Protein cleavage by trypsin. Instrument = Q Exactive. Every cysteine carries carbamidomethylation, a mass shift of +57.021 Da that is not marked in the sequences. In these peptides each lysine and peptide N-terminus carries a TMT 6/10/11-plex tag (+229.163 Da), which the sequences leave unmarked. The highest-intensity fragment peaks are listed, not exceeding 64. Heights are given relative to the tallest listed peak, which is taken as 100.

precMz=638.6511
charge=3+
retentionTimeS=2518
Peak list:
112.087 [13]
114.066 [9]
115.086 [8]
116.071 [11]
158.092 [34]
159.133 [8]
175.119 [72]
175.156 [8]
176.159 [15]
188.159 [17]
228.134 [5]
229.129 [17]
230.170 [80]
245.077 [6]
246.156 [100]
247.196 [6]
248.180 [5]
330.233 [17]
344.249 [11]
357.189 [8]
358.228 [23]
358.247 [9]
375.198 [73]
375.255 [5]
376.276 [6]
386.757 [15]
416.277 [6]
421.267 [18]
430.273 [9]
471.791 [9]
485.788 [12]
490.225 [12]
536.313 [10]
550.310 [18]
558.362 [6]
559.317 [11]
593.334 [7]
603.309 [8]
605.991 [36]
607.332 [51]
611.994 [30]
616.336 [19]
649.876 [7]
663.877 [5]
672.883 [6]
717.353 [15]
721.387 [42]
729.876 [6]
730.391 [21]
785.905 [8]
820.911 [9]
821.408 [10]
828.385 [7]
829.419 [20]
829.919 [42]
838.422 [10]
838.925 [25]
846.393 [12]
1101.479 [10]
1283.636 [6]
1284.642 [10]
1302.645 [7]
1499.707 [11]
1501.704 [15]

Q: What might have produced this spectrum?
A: QKGS[Phospho]EENLDEAR (prob. 99%)

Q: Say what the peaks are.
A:
  246.156 y2
  230.170 whole tag
  375.198 y3
  175.119 y1
  607.332 b7-H3PO4²⁺
  721.387 b9-H3PO4²⁺
  605.991 parent-H3PO4³⁺
  158.092 y1-NH3
  358.228 b1
  421.267 b4-H3PO4²⁺
  550.310 b6-H3PO4²⁺
  330.233 a1
  229.129 y2-NH3
  717.353 y6
  386.757 b3²⁺
  112.087 immonium R-NH3
  846.393 y7
  485.788 b5-H3PO4²⁺
  490.225 y4
  1101.479 y10-H3PO4
  358.247 b2²⁺
  603.309 y5
  785.905 b10-H3PO4²⁺
  357.189 y3-H2O
  828.385 y7-H2O
  729.876 y11-H3PO4²⁺
  245.077 int DE
  228.134 int NL
  663.877 b8-H3PO4²⁺